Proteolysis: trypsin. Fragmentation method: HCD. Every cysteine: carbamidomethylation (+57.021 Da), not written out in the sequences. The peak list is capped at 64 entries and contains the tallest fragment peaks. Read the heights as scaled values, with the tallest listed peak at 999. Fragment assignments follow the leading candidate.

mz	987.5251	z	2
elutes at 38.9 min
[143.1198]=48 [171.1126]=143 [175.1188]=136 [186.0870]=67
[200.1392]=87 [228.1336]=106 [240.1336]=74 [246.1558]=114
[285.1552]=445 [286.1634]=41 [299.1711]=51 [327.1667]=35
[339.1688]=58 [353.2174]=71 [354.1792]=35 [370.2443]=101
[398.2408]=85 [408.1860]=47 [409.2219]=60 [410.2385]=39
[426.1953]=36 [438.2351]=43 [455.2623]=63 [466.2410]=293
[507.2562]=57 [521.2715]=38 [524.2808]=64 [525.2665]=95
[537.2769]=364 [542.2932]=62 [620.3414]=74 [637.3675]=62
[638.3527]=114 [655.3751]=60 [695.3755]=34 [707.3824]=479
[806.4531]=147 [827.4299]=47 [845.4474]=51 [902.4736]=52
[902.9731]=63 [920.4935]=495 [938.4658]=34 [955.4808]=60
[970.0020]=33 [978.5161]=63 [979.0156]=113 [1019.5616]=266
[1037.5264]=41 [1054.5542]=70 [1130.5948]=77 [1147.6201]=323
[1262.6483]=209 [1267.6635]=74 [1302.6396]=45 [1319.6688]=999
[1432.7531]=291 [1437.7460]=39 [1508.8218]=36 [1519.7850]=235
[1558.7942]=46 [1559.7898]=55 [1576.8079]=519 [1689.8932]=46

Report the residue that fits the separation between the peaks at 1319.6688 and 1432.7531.
Gap: 113.0843 | Match: leucine or isoleucine (L/I) | Residue mass: 113.0841

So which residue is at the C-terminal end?
R, arginine.

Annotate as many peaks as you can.
y(1) 175.1188 | y(2) 246.1558 | y(3) 409.2219 | y(4) 466.2410 | y(5) 537.2769 | y(6) 707.3824 | y(7) 806.4531 | y(8) 920.4935 | y(9) 1019.5616 | y(10) 1147.6201 | y(11) 1262.6483 | y(12) 1319.6688 | y(13) 1432.7531 | y(14) 1519.7850 | y(15) 1576.8079 | y(16) 1689.8932 | y(16)++ 845.4474 | y(17)++ 902.4736 | b(2) 171.1126 | b(3) 285.1552 | b(4) 398.2408 | b(5) 455.2623 | b(6) 542.2932 | b(7) 655.3751 | b(9) 827.4299 | b(10) 955.4808 | b(11) 1054.5542 | b(13) 1267.6635 | y(10)-NH3 1130.5948 | y(12)-NH3 1302.6396 | y(15)-H2O 1558.7942 | y(15)-NH3 1559.7898 | b(5)-NH3 438.2351 | b(6)-H2O 524.2808 | b(6)-NH3 525.2665 | b(7)-H2O 637.3675 | b(7)-NH3 638.3527 | b(8)-NH3 695.3755 | b(10)-NH3 938.4658 | b(11)-NH3 1037.5264 | a(2) 143.1198 | a(4) 370.2443 | precursor-H2O++ 978.5161 | precursor-NH3++ 979.0156 | int(AN) 186.0870 | int(NL-CO) 200.1392 | int(NL) 228.1336 | int(ANL) 299.1711 | y(17)++ isotope 902.9731

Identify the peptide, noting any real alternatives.
VANLGSLGDQVNVK(ac)AGYAR (confidence 90%)